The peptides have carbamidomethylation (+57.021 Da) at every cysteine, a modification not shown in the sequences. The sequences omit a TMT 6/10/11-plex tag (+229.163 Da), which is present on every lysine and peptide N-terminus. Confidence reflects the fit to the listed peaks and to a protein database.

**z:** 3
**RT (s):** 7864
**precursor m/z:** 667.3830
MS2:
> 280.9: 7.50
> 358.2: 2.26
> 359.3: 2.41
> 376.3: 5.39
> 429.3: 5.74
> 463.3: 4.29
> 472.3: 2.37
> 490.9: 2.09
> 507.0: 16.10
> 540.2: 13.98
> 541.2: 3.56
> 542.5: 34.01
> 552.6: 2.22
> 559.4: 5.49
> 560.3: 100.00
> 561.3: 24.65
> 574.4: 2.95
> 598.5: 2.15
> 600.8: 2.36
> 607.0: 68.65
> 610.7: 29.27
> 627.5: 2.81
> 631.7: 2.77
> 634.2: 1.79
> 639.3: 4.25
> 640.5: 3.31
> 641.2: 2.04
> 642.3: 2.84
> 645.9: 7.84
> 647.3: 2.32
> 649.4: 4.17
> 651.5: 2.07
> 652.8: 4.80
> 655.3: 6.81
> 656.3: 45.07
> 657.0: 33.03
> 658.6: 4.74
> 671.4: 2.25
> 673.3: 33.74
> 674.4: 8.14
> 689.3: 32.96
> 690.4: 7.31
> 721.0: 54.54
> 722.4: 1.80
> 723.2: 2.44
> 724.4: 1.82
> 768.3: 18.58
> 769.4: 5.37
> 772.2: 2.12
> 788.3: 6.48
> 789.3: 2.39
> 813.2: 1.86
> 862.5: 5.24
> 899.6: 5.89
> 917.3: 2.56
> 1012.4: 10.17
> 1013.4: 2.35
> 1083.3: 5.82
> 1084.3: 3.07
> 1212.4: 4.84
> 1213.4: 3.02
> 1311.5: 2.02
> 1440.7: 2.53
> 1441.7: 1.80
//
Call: GLSSVPEIAEVEPSK
Match probability: 0.99
PTMs: only the fixed ones | Molecular formula: C83[13C]8H152N18[15N]2O29 | Theoretical neutral mass: 1999.1243 Da | Precursor mass error: +1.4 ppm | Share of listed intensity explained: 68% | Cleavages seen: 9 of 14 | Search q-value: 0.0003 | Organism: Homo sapiens | Precursor neutral mass: 1999.127 Da
Fragment ions:
560.3 → y3
607.0 → b10 2+
721.0 → b12 2+
656.3 → b11 2+
542.5 → b9 2+
673.3 → b5
689.3 → y4
561.3 → y3 iso1
507.0 → b8 2+
1012.4 → b8
674.4 → b5 iso1
690.4 → y4 iso1
788.3 → y5
376.3 → y1
463.3 → y2
574.4 → b4
917.3 → y6
1440.7 → b12
789.3 → y5 iso1
1013.4 → b8 iso1
358.2 → y1-H2O
671.4 → y4-H2O
1311.5 → b11
1441.7 → b12 iso1

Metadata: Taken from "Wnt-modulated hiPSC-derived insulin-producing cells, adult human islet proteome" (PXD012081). Sample: Homo sapiens. The sample: run type: fraction series; material: hiPSC-derived pancreatic endocrine cells and adult pancreatic islets (mixed in TMT pool); extract: basic pH reversed-phase peptide fraction. Enzymatic digestion was performed using trypsin. Instrument = Orbitrap Fusion; fragmentation = CID. Low-resolution MS/MS; allow 0.5 m/z on fragment masses.